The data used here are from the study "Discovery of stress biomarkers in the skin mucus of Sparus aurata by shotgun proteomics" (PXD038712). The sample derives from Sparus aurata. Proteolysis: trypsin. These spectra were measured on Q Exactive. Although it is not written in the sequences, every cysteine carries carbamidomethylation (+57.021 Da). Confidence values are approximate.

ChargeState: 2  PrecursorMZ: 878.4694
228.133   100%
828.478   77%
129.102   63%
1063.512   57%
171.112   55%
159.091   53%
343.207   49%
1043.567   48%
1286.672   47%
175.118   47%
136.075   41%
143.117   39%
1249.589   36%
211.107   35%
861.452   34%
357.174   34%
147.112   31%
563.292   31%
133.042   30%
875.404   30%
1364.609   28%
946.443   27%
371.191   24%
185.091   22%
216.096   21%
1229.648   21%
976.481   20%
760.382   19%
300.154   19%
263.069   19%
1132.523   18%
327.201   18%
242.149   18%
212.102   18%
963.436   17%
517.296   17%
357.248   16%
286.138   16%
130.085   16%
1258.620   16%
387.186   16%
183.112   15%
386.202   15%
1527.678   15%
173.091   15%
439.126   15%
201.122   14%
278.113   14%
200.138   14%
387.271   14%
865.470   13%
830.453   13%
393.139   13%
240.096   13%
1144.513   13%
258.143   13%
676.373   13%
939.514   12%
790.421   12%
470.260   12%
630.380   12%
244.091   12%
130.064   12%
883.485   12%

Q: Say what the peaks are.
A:
- 147.112: y1
- 517.296: y4
- 630.380: y5
- 828.478: y7
- 1043.567: y9
- 1229.648: y10
- 1286.672: y11
- 171.112: b2
- 242.149: b3
- 357.174: b4
- 470.260: b5
- 129.102: y1-H2O
- 130.085: y1-NH3
- 258.143: y2-H2O
- 386.202: y3-H2O
- 387.186: y3-NH3
- 939.514: y8-NH3
- 143.117: a2
- 286.138: VAD internal
- 300.154: ADL internal
- 371.191: IQE internal
- 159.091: immonium W

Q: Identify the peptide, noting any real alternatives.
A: AVADLGWSQPTLIQEK (confidence 0.99)
Probably mixed in: LNYDWSDANLGYPAR [z=2] - y1 175.118, b2 228.133, y3 343.207, y5 563.292, y6 676.373, y7 790.421, y8 861.452, y9 976.481, y10 1063.512, y11 1249.589, y12 1364.609, y13 1527.678